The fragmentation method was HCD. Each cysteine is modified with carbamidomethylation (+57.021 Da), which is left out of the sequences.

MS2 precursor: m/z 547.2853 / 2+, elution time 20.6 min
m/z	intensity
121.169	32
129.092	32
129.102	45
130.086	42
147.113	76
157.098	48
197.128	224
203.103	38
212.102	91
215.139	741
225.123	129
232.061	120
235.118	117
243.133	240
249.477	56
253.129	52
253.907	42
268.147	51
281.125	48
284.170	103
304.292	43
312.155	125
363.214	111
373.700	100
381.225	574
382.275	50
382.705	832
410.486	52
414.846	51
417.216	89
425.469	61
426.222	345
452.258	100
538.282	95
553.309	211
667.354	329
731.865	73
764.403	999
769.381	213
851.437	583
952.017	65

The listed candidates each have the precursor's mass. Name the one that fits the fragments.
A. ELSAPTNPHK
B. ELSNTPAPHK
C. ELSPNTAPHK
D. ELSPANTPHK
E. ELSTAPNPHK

C, i.e. ELSPNTAPHK. Matching b and y ions: 8 for A, 9 for B, 11 for C, 9 for D and 8 for E.

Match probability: 99%
Peak identities: y1-H2O+ (129.102) | y1-NH3+ (130.086) | y1+ (147.113) | int. PN (212.102) | a2+ (215.139) | b2-H2O+ (225.123) | int. PH (235.118) | b2+ (243.133) | y2+ (284.170) | b3-H2O+ (312.155) | y3-H2O+ (363.214) | y7-H2O++ (373.700) | y3+ (381.225) | y7++ (382.705) | y8-H2O++ (417.216) | y8++ (426.222) | y4+ (452.258) | prec-H2O++ (538.282) | y5+ (553.309) | y6+ (667.354) | y7+ (764.403) | y8+ (851.437)